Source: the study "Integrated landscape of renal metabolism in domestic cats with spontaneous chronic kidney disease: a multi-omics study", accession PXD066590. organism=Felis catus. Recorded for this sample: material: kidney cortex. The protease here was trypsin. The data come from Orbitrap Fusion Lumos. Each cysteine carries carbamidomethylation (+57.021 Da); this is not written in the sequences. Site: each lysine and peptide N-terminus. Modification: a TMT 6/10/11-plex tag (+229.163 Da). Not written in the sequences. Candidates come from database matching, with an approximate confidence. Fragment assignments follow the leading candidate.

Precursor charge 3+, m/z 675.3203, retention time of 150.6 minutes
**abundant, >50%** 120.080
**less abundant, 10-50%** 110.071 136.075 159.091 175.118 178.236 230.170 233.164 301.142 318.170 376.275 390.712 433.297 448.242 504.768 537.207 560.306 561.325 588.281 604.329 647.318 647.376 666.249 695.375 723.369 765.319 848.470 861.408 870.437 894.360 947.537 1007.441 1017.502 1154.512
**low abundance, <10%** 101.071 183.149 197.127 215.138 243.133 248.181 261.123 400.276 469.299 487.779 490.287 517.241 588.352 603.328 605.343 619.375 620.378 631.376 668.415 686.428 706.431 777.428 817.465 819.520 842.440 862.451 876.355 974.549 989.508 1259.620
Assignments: 120.080 is Imm-F, 136.075 is Imm-Y, 175.118 is y1, 215.138 is internal-IE-CO, 230.170 is cleaved tag, 243.133 is internal-IE, 400.276 is b2, 537.207 is y4, 560.306 is b3, 666.249 is y5, 695.375 is a4, 723.369 is b4, 765.319 is y6, 842.440 is a5, 870.437 is b5, 876.355 is y7-H2O, 894.360 is y7, 989.508 is a6, 1007.441 is y8, 1017.502 is b6, 1154.512 is y9, 1259.620 is b8
Ranked matches:
#1 GICYFFIEVECSDR (99%)
Chemical formula: C87[13C]4H135N20[15N]O27S2; Theoretical neutral mass: 2022.9382 Da; Precursor error: +0.4 ppm; Share of listed intensity explained: 53%; Cleavages seen: 10 of 13; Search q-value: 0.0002; Protein: Cytosolic non-specific dipeptidase (CNDP2, A0ABI7X4T6); Residues: 212-225; Taxon: Felis catus; Observed mass: 2022.939 Da; Order not fixed by the main ion series: G1-I2, C11-D13